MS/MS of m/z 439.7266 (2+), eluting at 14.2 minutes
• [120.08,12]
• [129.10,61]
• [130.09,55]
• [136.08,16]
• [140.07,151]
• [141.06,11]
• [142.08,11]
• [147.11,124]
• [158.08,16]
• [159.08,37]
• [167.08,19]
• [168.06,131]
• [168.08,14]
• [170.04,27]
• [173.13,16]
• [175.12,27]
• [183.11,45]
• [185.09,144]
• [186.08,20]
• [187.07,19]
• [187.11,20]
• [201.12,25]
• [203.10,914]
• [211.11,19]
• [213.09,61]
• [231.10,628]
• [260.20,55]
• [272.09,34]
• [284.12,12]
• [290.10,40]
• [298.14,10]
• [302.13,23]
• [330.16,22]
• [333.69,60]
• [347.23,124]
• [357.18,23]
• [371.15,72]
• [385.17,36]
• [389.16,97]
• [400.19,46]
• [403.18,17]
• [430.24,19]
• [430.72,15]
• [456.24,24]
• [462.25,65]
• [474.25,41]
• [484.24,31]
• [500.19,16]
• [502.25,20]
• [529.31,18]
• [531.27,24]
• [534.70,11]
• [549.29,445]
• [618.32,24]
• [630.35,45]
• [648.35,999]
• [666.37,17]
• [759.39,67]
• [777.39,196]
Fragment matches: {"648.35": "y6", "203.10": "a2", "231.10": "b2", "549.29": "y5", "777.39": "y7", "347.23": "y3", "147.11": "y1", "389.16": "int(VSDS)", "759.39": "y7-H2O", "462.25": "y4", "129.10": "y1-H2O", "213.09": "b2-H2O", "260.20": "y2", "130.09": "y1-NH3", "183.11": "int(SI-H2O)", "290.10": "int(SDS)", "272.09": "int(SDS-H2O)", "201.12": "int(SI)", "531.27": "y5-H2O", "302.13": "int(VSD)", "330.16": "b3", "187.11": "int(VS)", "403.18": "int(SDSI)", "173.13": "int(SI-CO)", "430.72": "p-H2O²⁺", "284.12": "int(VSD-H2O)"}
ID: TEVSDSIK
Confidence: near certain, 99%
Molecular formula: C36H63N9O16 | Monoisotopic mass: 877.4393 Da | Matched intensity: 78%

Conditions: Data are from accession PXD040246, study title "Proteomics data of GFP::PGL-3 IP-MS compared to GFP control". This one is from Caenorhabditis elegans. Experimental condition: material: embryos; treatment: heat stress (26 °C); extract: GFP-Trap immunoprecipitation. Peptides were produced with trypsin as the protease. Run on Orbitrap Exploris 480, fragmented with HCD.